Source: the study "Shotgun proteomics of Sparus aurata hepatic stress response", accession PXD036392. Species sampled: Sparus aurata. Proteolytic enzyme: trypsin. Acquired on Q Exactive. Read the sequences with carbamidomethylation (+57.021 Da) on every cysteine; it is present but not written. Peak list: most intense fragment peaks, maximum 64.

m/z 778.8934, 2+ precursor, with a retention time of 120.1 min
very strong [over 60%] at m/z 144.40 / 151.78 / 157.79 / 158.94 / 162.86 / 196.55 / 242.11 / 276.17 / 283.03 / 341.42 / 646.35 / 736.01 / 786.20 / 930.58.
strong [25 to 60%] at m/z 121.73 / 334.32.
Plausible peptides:
1. [Acetyl]-AQWNQLQQLETR (prob. 0.90)
PTMs: acetylation on the N-terminus
Chemical formula: C67H105N21O22
Mass error: -1.3 ppm
Bond coverage: 3 of 11
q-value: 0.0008
Order not shown by the fragments: A1-Q2, W3-Q7, Q8-E10, T11-R12
Annotation: 242.11: b2+ | 646.35: y5+ | 276.17: y2+